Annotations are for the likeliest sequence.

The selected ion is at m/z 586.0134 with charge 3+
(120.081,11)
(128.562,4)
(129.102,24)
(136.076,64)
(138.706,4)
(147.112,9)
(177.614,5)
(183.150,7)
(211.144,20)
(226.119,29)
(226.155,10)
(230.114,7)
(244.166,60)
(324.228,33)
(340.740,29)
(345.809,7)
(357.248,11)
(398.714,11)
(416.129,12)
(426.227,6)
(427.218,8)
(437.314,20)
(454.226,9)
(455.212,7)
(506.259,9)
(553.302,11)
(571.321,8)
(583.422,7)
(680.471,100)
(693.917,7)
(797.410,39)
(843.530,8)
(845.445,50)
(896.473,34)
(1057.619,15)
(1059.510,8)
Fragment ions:
y1-H2O 129.102
immonium Y 136.076
y1 147.112
int. PL-CO 183.150
int. PL 211.144
y2-H2O 226.155
a2 230.114
y2 244.166
int. PLL 324.228
y6²⁺ 340.740
y3 357.248
b7-H2O²⁺ 398.714
int. PLLL 437.314
b4-H2O 454.226
b4-NH3 455.212
int. KDVY 506.259
b5-H2O 553.302
y5 583.422
y6 680.471
b7-NH3 797.410
y7 843.530
b8-NH3 896.473
y9 1057.619
Candidates, best first:
1. QETLVKDVYPLLLPK (0.99)
Molecular formula: C83H138N18O23; Intensity explained: 77%; Bonds covered: 7 of 14; Organism: Trichoplusia ni; Observed mass: 1755.018 Da

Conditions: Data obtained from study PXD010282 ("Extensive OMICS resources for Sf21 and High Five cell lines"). Organisms in this study: Spodoptera frugiperda and Trichoplusia ni. Enzyme used for proteolysis: trypsin. Charge deconvolution was applied to those fragments whose charge was readable.